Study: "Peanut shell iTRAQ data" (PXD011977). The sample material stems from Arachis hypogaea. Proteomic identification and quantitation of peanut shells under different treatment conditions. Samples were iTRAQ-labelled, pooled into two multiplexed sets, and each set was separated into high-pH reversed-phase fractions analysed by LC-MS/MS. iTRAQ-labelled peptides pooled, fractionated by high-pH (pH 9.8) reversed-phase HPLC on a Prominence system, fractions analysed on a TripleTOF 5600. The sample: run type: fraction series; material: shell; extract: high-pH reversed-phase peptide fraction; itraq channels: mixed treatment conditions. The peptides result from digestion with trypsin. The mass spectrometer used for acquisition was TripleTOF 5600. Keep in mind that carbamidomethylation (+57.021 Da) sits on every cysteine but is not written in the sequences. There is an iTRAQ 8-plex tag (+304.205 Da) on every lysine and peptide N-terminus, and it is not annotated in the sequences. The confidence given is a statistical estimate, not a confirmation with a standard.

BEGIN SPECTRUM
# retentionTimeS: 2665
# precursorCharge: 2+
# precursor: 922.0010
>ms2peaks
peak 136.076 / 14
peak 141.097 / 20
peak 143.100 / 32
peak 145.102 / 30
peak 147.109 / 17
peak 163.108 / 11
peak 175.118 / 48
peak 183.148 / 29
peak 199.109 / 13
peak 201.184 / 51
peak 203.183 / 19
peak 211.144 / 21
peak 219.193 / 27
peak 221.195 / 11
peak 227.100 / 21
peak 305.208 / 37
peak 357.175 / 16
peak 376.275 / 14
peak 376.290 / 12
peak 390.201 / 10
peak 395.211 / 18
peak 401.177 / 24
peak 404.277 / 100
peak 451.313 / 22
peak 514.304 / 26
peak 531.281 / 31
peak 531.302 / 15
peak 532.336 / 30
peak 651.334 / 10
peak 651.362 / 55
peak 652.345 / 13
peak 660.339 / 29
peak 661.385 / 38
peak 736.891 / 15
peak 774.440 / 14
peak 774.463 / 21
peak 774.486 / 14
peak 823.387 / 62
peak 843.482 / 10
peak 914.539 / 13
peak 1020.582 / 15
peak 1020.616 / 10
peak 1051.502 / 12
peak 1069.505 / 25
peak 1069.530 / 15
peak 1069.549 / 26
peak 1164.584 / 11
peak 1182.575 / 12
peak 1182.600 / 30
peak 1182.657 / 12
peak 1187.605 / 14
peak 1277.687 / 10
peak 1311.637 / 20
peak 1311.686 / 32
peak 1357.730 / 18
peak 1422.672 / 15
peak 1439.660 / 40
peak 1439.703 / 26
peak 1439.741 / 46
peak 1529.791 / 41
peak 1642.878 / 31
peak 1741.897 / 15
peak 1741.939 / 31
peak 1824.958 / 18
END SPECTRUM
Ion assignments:
immonium Y	136.076
y1	175.118
cleaved tag	305.208
internal EIN	357.175
a1	376.290
internal ELF	390.201
y3-NH3	401.177
b1	404.277
y4	531.281
b2	532.336
y5	660.339
b3	661.385
b4	774.463
y6	823.387
b6	1020.616
y8-H2O	1051.502
y8	1069.530
y9-H2O	1164.584
y9	1182.600
y10	1311.637
y11-NH3	1422.672
y11	1439.703
Proposed sequence: VQELFVYEINER (99%)
Modifications: only the fixed ones; Chemical formula: C77[13C]7H131N20[15N]O25; Error: +2.4 ppm; Matched intensity: 40%; Cleavages seen: 8 of 11; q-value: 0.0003; Protein: allene-oxide cyclase (Ahy_B05g076496, A0A444Z3D7); Taxon: Arachis hypogaea; Order not shown by the fragments: F5-V6, I9-E11